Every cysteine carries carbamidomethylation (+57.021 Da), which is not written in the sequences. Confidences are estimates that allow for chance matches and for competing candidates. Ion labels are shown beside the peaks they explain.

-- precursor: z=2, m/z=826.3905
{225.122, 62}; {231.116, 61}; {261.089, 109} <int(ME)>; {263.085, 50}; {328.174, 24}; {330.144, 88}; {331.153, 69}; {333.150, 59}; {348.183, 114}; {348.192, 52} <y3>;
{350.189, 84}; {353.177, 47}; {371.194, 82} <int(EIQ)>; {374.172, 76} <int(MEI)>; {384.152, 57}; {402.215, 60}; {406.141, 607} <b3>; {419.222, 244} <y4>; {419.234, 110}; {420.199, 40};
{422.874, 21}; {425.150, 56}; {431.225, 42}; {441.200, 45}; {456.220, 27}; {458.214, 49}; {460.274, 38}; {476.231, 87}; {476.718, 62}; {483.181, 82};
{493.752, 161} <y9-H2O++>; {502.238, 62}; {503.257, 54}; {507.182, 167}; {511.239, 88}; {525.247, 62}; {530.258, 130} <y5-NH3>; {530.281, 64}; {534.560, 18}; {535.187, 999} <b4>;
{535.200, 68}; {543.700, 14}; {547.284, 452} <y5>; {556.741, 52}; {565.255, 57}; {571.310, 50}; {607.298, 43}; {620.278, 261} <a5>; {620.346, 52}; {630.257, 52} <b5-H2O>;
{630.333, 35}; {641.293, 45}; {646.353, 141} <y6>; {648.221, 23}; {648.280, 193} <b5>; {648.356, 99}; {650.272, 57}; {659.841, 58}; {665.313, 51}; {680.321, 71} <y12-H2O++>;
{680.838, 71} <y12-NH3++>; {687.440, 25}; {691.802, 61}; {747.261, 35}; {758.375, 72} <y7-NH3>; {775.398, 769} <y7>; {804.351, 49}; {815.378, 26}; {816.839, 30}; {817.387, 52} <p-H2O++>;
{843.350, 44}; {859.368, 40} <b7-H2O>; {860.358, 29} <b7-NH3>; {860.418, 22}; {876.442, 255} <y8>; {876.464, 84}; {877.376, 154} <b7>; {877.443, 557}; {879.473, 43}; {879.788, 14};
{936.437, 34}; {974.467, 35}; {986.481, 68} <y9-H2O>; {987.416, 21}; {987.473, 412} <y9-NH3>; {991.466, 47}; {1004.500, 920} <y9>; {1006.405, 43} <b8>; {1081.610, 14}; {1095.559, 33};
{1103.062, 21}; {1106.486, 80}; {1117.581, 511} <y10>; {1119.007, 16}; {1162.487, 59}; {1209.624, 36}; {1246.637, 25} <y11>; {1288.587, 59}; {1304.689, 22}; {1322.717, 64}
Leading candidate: (-17.03)-QYMEIQTEVQANSK
Reliability: confident, 99%
Share of listed intensity explained: 63%; Bond coverage: 9 of 13; Order taken from the database: Q1-M3, N12-K14

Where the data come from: The biological source of the sample is Flavobacterium johnsoniae. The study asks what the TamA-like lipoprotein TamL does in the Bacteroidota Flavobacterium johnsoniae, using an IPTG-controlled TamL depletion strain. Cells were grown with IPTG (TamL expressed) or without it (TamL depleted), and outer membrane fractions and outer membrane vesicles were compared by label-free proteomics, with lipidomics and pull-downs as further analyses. Conditions of this sample: medium: CYE medium. The protease used was trypsin. Measurements were performed with timsTOF Pro as the instrument.